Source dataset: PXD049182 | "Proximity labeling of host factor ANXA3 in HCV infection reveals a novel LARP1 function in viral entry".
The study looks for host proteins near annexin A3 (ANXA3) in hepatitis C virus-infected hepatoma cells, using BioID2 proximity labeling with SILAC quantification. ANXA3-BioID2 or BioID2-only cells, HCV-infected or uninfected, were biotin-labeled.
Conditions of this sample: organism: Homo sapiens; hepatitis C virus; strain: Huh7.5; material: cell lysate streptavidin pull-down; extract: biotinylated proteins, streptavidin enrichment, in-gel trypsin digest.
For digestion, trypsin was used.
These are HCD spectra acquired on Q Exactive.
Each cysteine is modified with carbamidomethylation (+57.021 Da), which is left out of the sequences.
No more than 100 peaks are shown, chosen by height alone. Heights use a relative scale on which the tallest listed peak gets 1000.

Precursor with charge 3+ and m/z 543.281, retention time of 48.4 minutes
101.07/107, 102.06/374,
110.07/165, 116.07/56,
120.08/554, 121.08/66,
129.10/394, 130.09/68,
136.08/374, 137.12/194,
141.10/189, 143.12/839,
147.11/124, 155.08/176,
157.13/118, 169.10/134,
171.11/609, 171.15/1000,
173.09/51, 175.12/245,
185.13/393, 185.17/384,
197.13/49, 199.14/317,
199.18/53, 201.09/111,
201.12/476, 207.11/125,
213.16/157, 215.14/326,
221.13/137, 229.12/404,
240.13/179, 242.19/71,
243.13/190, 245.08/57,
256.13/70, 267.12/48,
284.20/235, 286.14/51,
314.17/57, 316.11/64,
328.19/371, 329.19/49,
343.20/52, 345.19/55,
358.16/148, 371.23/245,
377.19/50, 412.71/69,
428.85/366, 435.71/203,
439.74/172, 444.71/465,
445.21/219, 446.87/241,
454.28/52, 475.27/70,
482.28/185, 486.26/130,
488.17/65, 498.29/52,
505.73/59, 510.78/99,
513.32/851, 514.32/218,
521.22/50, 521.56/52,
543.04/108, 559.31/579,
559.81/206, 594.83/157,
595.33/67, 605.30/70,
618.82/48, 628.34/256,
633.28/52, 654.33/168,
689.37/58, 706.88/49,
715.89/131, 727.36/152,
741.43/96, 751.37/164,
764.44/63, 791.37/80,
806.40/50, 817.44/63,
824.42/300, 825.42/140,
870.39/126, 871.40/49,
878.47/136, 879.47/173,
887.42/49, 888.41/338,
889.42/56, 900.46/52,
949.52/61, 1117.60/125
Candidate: AVLVDLEPGTM(ox)DSVR(+10)
Confidence: 0.99
Modifications: oxidation on M11 and a heavy SILAC label on R15
Molecular formula: C62[13C]6H116N14[15N]4O25S
Cleavages seen: 8 of 14
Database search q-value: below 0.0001
Peak annotations:
| m/z | ion |
|---|---|
| 102.06 | imm. E |
| 143.12 | a2 |
| 171.11 | b2 |
| 185.13 | y1 |
| 256.13 | int. PGT |
| 284.20 | b3 |
| 328.19 | int. LVD |
| 329.19 | int. LVD M+1 |
| 358.16 | int. DLE |
| 371.23 | y3 |
| 412.71 | y8-CH4SO++ |
| 435.71 | y8-H2O++ |
| 444.71 | y8++ |
| 445.21 | y8++ M+1 |
| 486.26 | y4 |
| 498.29 | b5 |
| 727.36 | y7-CH4SO |
| 791.37 | y7 |
| 824.42 | y8-CH4SO |
| 825.42 | y8-CH4SO M+1 |
| 870.39 | y8-H2O |
| 871.40 | y8-H2O M+1 |
| 888.41 | y8 |
| 889.42 | y8 M+1 |